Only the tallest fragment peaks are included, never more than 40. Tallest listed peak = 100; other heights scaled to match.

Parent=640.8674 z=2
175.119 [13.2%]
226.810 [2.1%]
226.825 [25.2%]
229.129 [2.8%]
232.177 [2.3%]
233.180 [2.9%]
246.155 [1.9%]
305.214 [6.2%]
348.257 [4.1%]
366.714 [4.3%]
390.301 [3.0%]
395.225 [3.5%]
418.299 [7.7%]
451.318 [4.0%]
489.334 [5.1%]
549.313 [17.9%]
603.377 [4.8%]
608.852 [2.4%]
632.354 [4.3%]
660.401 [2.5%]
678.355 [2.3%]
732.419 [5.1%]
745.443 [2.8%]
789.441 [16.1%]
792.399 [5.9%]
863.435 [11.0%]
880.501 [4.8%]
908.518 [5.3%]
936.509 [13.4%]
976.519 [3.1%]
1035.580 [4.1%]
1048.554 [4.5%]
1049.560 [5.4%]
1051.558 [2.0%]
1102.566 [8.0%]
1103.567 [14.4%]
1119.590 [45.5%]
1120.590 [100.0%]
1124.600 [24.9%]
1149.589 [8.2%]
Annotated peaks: y5 at 549.313; b5 at 789.441; b6 at 936.509; y1 at 175.119; y8 at 863.435; b1 at 418.299; cleaved tag at 305.214; y7 at 792.399; a6 at 908.518; b2 at 489.334; b4 at 732.419; b3 at 603.377; parent-17^2 at 632.354; b7 at 1035.580; a1 at 390.301; y2-17 at 229.129; y6 at 678.355; y2 at 246.155
Candidate: [TMTpro]-LANEGFVAR
Estimated probability: 0.99
Mods: a TMTpro tag on the N-terminus | Formula: C51[13C]7H94N14[15N]2O16 | Monoisotopic mass: 1279.7209 Da | Intensity explained: 32% | Cleavages seen: 8 of 8 | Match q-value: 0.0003

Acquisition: Digested with trypsin. MS used: Orbitrap Fusion Lumos.